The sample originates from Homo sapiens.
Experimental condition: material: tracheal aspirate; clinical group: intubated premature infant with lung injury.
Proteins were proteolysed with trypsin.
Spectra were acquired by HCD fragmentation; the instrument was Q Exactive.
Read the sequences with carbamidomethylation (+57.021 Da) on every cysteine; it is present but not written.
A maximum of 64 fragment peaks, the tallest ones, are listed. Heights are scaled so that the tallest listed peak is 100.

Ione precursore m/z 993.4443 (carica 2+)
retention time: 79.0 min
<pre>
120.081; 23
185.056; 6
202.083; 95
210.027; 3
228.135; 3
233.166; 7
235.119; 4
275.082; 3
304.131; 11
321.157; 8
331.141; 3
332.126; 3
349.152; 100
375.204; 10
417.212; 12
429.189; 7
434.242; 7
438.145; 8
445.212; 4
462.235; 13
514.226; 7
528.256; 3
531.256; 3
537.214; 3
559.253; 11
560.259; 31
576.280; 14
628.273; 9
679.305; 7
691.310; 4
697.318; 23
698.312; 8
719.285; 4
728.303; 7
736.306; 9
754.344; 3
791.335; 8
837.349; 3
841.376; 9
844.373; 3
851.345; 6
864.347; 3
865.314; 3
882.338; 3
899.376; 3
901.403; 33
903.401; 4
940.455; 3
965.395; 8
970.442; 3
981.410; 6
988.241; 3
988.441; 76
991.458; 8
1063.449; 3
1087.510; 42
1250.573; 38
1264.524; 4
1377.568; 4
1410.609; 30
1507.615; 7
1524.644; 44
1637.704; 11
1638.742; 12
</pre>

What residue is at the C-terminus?
E (glutamate).

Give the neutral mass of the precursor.
1984.874 Da, where the mass equals 2 times (m/z − 1.00728).

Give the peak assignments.
560.259: y5
697.318: y6 +H
901.403: y8 +GF
988.441: y9 +S
1087.510: y10 +V
1250.573: y11 +Y
1410.609: y12 +C
1524.644: y13 +N
202.083: b2 +SN
349.152: b3 +F
462.235: b4 +L
576.280: b5 +N
736.306: b6 +C
899.376: b7 +Y
679.305: y6-H2O
1507.615: y13-NH3
185.056: b2-NH3
331.141: b3-H2O
332.126: b3-NH3
445.212: b4-NH3
559.253: b5-NH3
719.285: b6-NH3
981.410: b8-NH3
321.157: a3
434.242: a4
228.135: int LN
235.119: int HP
275.082: int NC
375.204: int NFL
429.189: int SGFH
438.145: int NCY
537.214: int NCYV
120.081: immonium F

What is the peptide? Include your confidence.
SNFLNCYVSGFHPSDIE (99%)

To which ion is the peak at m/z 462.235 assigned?
m/z 462.235 is due to b4, that is, the first 4 residues (SNFL), charge 1+.